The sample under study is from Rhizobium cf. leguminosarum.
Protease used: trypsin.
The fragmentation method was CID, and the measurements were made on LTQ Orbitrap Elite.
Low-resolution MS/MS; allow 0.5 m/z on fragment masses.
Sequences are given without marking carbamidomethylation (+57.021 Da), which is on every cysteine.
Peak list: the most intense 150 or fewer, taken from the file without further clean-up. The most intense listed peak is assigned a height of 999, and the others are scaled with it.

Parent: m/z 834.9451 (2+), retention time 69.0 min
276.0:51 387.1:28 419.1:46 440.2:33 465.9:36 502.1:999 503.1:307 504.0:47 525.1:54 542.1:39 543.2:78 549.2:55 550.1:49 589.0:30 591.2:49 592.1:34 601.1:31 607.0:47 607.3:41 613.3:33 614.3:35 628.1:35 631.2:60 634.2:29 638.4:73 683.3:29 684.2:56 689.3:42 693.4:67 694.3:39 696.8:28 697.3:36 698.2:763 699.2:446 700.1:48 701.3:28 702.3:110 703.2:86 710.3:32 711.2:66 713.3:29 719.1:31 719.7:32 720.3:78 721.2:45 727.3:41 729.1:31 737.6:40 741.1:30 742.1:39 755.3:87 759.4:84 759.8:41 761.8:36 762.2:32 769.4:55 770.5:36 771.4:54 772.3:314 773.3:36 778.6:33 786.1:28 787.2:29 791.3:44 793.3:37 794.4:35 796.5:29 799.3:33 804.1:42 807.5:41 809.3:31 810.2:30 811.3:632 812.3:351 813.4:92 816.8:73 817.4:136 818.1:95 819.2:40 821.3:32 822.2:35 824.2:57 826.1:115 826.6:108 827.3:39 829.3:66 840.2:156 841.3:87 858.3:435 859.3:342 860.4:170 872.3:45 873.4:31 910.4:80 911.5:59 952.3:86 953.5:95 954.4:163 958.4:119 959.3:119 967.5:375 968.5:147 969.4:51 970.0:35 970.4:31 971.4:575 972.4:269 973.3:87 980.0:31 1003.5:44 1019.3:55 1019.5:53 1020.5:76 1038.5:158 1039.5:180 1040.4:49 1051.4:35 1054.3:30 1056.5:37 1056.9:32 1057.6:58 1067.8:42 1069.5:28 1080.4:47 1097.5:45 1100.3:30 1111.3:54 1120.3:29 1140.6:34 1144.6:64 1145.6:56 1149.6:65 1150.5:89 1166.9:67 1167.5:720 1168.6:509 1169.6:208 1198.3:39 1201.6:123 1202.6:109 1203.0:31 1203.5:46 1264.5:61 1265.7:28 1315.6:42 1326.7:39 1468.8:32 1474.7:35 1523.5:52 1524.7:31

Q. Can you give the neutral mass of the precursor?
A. With 1.00728 as the proton mass, (m/z − 1.00728) × 2 = 1667.876 Da.

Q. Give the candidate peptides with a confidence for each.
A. VIMASEAGVLPVPEEK
Assignment confidence: 99%

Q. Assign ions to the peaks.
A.
276.0 y2
502.1 y4 or b5
631.2 b6
684.2 b7-H2O
698.2 y6
699.2 y6 isotope
702.3 b7
811.3 y7
812.3 y7 isotope
826.1 p-H2O++
826.6 p-NH3++
858.3 b9
910.4 y8
911.5 y8 isotope
953.5 b10-H2O
967.5 y9
968.5 y9 isotope
971.4 b10
972.4 b10 isotope
1020.5 y10-H2O
1038.5 y10
1150.5 y11-NH3
1167.5 y11
1168.6 y11 isotope
1264.5 b13
1265.7 b13 isotope